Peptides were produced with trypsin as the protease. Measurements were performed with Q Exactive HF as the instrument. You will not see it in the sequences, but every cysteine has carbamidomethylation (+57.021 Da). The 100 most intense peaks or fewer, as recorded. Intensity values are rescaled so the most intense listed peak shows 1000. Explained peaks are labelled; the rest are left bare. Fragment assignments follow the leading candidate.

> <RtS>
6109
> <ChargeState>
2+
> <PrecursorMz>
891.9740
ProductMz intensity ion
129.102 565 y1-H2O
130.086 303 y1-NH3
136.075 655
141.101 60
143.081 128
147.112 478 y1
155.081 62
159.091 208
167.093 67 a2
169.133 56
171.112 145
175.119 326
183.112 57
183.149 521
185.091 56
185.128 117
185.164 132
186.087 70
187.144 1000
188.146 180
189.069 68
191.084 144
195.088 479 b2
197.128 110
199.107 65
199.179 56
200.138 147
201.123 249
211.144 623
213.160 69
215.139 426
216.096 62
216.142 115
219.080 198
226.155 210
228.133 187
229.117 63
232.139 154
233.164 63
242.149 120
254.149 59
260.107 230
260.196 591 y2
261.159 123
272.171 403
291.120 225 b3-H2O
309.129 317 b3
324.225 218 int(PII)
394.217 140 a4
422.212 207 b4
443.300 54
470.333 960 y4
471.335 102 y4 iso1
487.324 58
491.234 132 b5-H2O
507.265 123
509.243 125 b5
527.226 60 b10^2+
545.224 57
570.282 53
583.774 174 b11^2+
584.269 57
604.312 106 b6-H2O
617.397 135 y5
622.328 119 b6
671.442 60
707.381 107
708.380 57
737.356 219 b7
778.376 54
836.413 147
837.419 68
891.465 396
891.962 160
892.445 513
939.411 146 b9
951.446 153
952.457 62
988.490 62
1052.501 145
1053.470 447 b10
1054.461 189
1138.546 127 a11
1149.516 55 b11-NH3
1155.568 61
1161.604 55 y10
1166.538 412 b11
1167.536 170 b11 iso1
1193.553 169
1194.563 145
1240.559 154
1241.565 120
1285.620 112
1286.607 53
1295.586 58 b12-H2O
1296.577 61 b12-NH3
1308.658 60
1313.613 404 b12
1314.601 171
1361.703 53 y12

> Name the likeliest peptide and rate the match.
HGNLSIDSDNLFPIIK (confidence 0.99)